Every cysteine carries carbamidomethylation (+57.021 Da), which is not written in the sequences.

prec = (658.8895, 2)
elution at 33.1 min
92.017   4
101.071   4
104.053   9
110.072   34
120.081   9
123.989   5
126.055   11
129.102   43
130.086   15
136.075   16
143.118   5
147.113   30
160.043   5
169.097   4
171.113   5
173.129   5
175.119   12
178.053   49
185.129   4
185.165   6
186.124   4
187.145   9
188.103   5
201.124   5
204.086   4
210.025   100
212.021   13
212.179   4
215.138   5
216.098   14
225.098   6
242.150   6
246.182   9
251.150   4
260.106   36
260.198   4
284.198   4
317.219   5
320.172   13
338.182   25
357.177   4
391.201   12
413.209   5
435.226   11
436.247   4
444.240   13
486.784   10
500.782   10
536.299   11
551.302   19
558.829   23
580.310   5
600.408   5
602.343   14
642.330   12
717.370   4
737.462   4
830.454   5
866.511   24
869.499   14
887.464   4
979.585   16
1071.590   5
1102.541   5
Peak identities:
110.072	imm(H)
129.102	y1-H2O
130.086	y1-NH3
147.113	y1
173.129	a2
201.124	b2
242.150	internal GIA
246.182	y2
284.198	internal LGI
317.219	y3
320.172	b3-H2O
338.182	b3
444.240	b8++
500.782	b9++
536.299	b10++
558.829	y10++
580.310	b5
600.408	y6
602.343	y11++
717.370	b6
737.462	y7
830.454	b7
866.511	y8
887.464	b8
979.585	y9
1071.590	b10
Interpretation: ISHIEHLGIAVK - 0.99
Modifications: none | Error: +2.4 ppm | Bond coverage: 11 of 11 | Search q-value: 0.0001 | Measured neutral mass: 1315.764 Da | Order not shown by the fragments: none

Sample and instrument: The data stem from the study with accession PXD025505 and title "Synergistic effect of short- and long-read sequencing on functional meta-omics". Proteins co-extracted from frozen feces (Qiagen AllPrep, APP buffer precipitation); 1 µg run into one SDS gel band, in-gel reduction, alkylation and trypsin digestion; nanoLC-MS/MS with a 120 min gradient on a Q Exactive HF, data-dependent top-10. Sample details: organism: human gut metagenome; material: feces; clinical group: healthy; extract: protein fraction from sequential DNA/RNA/protein extraction, in-gel tryptic digest. Enzymatic digestion was performed using trypsin. Instrument | Q Exactive HF.